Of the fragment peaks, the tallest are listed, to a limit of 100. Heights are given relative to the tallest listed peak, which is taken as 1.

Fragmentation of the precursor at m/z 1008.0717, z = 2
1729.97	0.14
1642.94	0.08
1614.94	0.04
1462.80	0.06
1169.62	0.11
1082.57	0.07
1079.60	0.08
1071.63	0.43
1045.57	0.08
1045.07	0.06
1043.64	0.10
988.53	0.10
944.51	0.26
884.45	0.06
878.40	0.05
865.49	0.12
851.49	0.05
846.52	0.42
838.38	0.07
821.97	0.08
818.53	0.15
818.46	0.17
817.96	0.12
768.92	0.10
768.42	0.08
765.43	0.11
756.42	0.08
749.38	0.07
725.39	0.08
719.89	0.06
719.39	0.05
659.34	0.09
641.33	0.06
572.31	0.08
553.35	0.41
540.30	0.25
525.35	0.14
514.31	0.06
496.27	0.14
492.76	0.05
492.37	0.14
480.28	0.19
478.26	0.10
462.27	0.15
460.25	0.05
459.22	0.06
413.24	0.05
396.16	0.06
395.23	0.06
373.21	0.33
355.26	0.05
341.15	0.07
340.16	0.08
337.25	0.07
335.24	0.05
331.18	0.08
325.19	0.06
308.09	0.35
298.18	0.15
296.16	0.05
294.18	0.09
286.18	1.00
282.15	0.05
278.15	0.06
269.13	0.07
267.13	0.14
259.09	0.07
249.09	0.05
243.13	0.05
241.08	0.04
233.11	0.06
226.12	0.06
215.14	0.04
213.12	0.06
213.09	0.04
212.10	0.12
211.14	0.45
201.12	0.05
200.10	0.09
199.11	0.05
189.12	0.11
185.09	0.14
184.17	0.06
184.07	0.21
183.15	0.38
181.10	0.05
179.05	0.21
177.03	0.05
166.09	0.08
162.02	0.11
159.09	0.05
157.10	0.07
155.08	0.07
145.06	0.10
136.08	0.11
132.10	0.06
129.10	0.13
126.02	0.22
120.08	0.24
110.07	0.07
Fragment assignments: 189.12 -> y_2 +LG, 286.18 -> y_3 +P, 373.21 -> y_4 +S, 944.51 -> y_9, 1169.62 -> y_12 +PGA, 1462.80 -> y_15 +PPV, 553.35 -> b_5, 846.52 -> b_8 +PPV, 1071.63 -> b_11 +PGA, 765.43 -> b_15++, 1642.94 -> b_16 +I, 821.97 -> b_16++, 1729.97 -> b_17 +S, 865.49 -> b_17++, 756.42 -> b_15-H2O++, 525.35 -> a_5, 818.53 -> a_8, 1043.64 -> a_11, 1614.94 -> a_16, 226.12 -> int(PGA), 278.15 -> int(PPT-H2O), 294.18 -> int(PVP), 296.16 -> int(PPT), 298.18 -> int(LSP), 325.19 -> int(VPGA), 459.22 -> int(PPTY), 572.31 -> int(PPTYI), 659.34 -> int(PPTYIS), 136.08 -> Y immonium
Top hit: RLSPVPPVPGAPPTYISPLG [0.90]
Modifications: none | Precursor mass error: +1.8 ppm | Bond coverage: 7 of 19 | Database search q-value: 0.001 | Source protein: Epsin-1 (Epn1, Q80VP1) | Protein's organism: Mus musculus | Observed mass: 2014.129 Da | Residues the ladder does not order: R1-V5, P6-V8, P9-A11, P12-Y15, L19-G20

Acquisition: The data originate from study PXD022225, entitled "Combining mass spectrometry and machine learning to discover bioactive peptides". Sample origin: Mus musculus. Conditions of this sample: material: liver; strain: C57BL/KS; genotype: Lepr db/+; health: lean control; time: age 15 weeks. The peptides under study were measured in the absence of a protease digestion step. The fragmentation method was HCD.